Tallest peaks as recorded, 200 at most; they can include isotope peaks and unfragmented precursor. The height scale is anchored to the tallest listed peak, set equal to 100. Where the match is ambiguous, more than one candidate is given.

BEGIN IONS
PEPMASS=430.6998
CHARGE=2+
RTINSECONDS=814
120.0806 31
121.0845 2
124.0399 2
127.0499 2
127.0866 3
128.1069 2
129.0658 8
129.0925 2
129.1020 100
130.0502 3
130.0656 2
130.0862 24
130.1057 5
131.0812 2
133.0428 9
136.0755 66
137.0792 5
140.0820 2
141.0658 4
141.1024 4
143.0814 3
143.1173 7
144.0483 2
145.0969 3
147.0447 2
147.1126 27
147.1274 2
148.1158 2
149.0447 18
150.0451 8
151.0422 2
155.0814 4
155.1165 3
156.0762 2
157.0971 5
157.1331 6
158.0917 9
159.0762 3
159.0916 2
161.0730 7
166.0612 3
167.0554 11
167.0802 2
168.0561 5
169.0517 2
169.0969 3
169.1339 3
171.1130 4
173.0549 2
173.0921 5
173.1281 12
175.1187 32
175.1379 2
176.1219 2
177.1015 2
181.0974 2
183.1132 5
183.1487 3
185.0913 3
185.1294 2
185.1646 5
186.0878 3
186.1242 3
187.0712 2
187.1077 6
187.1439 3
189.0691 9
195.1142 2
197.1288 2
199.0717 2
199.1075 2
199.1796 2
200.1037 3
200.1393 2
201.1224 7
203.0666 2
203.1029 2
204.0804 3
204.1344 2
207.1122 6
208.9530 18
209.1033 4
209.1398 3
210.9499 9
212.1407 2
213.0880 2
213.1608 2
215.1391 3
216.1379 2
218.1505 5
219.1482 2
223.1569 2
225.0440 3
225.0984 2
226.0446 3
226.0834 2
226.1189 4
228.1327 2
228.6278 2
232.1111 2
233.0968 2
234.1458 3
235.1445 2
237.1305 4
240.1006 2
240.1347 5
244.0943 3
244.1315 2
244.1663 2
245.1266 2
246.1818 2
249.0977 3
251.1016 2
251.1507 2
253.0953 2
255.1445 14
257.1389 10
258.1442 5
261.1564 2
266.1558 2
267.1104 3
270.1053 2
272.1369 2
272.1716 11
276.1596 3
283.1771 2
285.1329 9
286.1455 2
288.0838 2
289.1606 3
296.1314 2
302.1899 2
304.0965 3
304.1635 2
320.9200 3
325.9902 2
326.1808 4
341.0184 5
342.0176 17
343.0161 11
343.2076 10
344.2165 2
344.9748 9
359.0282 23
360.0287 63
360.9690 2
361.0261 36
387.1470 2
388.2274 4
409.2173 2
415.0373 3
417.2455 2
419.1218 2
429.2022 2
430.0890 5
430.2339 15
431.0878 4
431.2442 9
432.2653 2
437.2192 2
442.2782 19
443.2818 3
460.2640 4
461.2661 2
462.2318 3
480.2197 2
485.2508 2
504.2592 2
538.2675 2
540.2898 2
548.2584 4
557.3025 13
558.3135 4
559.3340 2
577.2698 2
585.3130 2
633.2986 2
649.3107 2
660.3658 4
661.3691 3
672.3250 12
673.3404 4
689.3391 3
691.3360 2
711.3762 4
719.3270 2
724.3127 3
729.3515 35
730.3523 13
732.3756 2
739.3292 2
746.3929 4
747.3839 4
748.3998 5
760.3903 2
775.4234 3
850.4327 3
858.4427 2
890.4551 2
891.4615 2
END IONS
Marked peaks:
175.1187 → y(1)+
272.1716 → y(2)+
343.2076 → y(3)+
442.2782 → y(4)+
557.3025 → y(5)+
672.3250 → y(6)+
729.3515 → y(7)+
189.0691 → b(2)+
304.0965 → b(3)+
419.1218 → b(4)+
158.0917 → y(1)-NH3+
255.1445 → y(2)-NH3+
326.1808 → y(3)-NH3+
161.0730 → a(2)+
176.1219 → y(1)+ isotope
443.2818 → y(4)+ isotope
730.3523 → y(7)+ isotope
Top candidate: MGDDVAPR
Posterior probability: 99%
Molecular formula: C34H57N11O13S
Monoisotopic mass: 859.3858 Da
Mass error: -0.9 ppm
Precursor neutral mass: 859.385 Da
Order not fixed by the main ion series: none

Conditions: Digestion protease: trypsin. MS/MS on Q Exactive HF, fragmentation by HCD.